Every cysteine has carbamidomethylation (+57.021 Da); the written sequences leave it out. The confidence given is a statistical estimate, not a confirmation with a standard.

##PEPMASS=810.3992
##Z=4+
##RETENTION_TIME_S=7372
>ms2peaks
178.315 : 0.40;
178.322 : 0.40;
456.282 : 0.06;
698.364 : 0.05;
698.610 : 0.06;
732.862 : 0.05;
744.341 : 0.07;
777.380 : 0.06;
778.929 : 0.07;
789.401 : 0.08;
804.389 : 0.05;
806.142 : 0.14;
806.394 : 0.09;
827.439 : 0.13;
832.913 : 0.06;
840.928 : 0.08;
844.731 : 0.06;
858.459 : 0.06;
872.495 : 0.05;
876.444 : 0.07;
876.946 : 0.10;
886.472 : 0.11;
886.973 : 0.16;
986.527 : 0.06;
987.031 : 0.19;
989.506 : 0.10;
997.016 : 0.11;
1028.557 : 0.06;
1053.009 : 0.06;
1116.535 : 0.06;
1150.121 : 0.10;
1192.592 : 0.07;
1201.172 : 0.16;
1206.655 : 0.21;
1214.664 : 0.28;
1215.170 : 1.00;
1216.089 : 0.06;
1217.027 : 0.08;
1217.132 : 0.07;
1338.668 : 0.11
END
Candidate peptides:
1. TYHGCAMPVQTQLASIAAWQDEAHVLANR - 0.90
Mods: only the fixed ones | Formula: C140H216N42O43S2 | Precursor mass error: +7.1 ppm | Bond coverage: 7 of 28 | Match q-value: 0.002 | Precursor neutral mass: 3237.568 Da | Order not fixed by the main ion series: T1-T11, Q12-L13, W19-Q20, D21-R29
Identified fragments: 1338.67 is y11; 840.93 is y15++; 876.44 is y16++; 997.02 is y18++; 732.86 is z13++; 789.40 is z14++; 832.91 is z15++; 744.34 is b13++; 1116.54 is c20++; 806.14 is precursor-NH3++++; 806.39 is precursor-NH3++++ isotope; 876.95 is y16++ isotope

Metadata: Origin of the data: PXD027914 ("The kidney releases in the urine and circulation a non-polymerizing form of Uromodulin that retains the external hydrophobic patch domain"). Conditions of this sample: organism: Homo sapiens; method: Orbitrap Fusion Lumos, trypsin digest, EThcD. Digestion was done with trypsin. Fragmentation mode: EThcD.